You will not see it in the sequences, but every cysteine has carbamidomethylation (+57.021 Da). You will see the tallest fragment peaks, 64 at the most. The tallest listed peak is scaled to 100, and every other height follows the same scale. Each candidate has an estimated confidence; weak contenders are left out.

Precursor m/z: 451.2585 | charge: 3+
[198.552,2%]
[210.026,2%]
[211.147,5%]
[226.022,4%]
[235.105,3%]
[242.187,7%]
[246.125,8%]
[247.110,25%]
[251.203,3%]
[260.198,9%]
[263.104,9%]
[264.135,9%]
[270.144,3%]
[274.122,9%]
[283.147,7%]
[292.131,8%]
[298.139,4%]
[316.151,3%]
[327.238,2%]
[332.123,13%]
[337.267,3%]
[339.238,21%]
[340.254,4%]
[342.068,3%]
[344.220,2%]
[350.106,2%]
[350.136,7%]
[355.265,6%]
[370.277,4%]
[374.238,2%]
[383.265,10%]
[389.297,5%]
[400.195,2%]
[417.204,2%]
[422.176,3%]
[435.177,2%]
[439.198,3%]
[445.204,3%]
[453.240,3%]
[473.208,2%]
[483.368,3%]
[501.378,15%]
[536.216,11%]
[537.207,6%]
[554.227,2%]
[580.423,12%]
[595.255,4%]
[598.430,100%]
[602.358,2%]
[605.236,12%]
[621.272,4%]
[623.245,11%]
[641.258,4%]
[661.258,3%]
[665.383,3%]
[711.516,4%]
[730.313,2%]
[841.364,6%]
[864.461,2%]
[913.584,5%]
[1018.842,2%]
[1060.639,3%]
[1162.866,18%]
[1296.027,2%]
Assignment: QYFDSLPLKLK (99%)
Modifications: none
Chemical formula: C65H102N14O17
Monoisotopic mass: 1350.7547 Da
Error: -0.8 ppm
Share of listed intensity explained: 56%
Bonds covered: 7 of 10
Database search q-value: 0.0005
Source protein: Large ribosomal subunit protein mL59 (MRPL25, P23369)
Protein positions: 5-15
Organism: Saccharomyces cerevisiae
Order not fixed by the main ion series: Q1-Y2, L8-K9, L10-K11
Labelled peaks:
  242.187 y2-18
  260.198 y2
  263.104 int(FD)
  264.135 a2
  274.122 b2-18
  292.131 b2
  298.139 int(DSL-18)
  316.151 int(DSL)
  332.123 int(FDS-18)
  339.238 int(PLK)
  350.136 int(FDS)
  422.176 b3-17
  439.198 b3
  483.368 y4-18
  501.378 y4
  536.216 b4-18
  554.227 b4
  598.430 y5
  623.245 b5-18
  641.258 b5
  711.516 y6
  1060.639 y9

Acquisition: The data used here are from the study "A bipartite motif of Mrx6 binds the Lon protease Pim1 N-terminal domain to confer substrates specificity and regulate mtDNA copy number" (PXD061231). Source species: Saccharomyces cerevisiae. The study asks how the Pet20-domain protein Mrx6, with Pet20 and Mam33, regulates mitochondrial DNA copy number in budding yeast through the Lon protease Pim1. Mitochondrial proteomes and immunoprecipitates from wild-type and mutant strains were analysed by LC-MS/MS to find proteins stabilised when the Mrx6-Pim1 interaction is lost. The sample was digested using trypsin. The spectra were recorded on impact II. The peak lists were processed by MaxQuant, which moves fragments of known charge to their 1+ m/z.